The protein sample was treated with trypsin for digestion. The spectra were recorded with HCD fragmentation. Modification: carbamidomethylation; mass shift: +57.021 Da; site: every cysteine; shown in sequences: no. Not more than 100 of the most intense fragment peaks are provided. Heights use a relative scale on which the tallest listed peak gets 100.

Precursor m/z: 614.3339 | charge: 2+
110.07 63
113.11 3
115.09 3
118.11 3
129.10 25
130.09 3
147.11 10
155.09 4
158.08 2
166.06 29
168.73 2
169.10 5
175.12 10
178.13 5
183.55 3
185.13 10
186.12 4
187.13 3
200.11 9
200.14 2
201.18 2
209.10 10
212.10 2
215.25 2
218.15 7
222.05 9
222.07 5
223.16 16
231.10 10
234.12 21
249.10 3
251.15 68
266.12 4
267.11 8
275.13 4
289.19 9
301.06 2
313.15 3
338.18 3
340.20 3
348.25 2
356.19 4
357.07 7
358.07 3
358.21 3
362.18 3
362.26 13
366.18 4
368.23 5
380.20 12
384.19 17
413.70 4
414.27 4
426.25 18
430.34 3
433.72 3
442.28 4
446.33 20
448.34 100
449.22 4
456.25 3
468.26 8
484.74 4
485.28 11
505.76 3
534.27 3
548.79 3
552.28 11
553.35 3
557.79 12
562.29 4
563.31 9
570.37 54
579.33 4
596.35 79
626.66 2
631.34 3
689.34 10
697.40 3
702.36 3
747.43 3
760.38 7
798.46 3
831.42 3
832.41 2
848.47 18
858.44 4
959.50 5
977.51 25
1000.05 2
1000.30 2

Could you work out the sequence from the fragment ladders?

The precursor sits at m/z 614.3339 with charge 2+, so the neutral mass is 1226.653 Da.

y series (read from the C-terminus; start 19.018, water plus a proton):
y1 147.11: +128.09 = K
y2 218.15: +71.04 = A
y3 289.19: +71.04 = A
y4 426.25: +137.06 = H
y5 563.31: +137.06 = H
y7 747.43: +184.12 = a gap that fits A + L/I (order open)
y8 848.47: +101.04 = T
y9 977.51: +129.04 = E
Difference between MH+ and the last y ion: 250.15 = a gap that fits H + L/I (order open)

b series read N-terminus first; origin at a proton (1.007):
b2 251.15: +250.14 = a gap that fits H + L/I (order open)
b3 380.20: +129.05 = E
b5 552.28: +172.08 = a gap that fits A + T (order open)

Joining the ladders at b 552.28 and y 747.43: 71.04 = A
Joining the ladders at b 552.28 and y 563.31: 113.08 = L/I

These singly charged ions give only part of the sequence: <gap 250.14>ETALHHAAK. L = Leu or Ile.

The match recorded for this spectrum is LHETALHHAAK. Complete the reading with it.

250.14: LH, 250.143 by calculation
Calculated mass 1226.652 Da; observed 1226.653 Da.

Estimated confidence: high, 99%
Ion assignments:
  110.07 H immonium
  129.10 y1-H2O
  130.09 y1-NH3
  147.11 y1
  218.15 y2
  223.16 a2
  251.15 b2
  289.19 y3
  362.18 b3-H2O
  380.20 b3
  426.25 y4
  505.76 b9++
  534.27 b5-H2O
  548.79 y10-H2O++
  552.28 b5
  557.79 y10++
  563.31 y5
  747.43 y7
  848.47 y8
  959.50 y9-H2O
  977.51 y9